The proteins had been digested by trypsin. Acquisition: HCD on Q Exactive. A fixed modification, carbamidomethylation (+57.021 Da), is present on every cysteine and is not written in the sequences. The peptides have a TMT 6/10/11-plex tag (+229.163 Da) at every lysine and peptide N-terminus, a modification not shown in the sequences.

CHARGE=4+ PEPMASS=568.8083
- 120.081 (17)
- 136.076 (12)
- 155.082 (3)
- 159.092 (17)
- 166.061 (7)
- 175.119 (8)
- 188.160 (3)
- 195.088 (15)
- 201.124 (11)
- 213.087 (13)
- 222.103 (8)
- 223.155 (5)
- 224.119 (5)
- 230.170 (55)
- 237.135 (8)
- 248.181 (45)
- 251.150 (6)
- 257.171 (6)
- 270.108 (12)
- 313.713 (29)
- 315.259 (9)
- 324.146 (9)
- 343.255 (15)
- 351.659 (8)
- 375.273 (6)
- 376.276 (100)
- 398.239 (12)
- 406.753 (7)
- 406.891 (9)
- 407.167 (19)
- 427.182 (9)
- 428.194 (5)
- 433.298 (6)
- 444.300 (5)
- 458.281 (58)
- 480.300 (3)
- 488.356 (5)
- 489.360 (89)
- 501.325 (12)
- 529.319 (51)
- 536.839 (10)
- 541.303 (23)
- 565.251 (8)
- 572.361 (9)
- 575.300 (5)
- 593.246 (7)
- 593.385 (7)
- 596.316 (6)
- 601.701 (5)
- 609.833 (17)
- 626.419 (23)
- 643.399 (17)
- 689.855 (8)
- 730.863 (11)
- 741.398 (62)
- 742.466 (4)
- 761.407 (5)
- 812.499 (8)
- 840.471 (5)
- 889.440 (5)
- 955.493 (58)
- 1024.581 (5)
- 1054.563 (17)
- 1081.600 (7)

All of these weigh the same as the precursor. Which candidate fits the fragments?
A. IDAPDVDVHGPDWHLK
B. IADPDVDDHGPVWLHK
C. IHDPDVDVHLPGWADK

Candidate A, IDAPDVDVHGPDWHLK. A count of matched b and y ions gives 20 for A, 12 for B and 2 for C.

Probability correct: 0.99
Explained peaks: internal-GP = 155.082, immonium W = 159.092, internal-HG = 195.088, internal-PD = 213.087, internal-HL-CO = 223.155, whole tag = 230.170, internal-VH = 237.135, internal-HL = 251.150, internal-GPD = 270.108, y3(2+) = 313.713, a1 = 315.259, internal-WH = 324.146, b1 = 343.255, y1 = 376.276, y4-NH3(2+) = 398.239, y4(2+) = 406.753, y8(3+) = 406.891, internal-HGPD = 407.167, internal-PDVD = 427.182, b2 = 458.281, y2 = 489.360, a3 = 501.325, b3 = 529.319, y7(2+) = 541.303, b9(2+) = 596.316, y8(2+) = 609.833, y3 = 626.419, b12(2+) = 730.863, b5 = 741.398, y4 = 812.499, b6 = 840.471, b7 = 955.493, y6 = 1024.581, b8 = 1054.563, y7 = 1081.600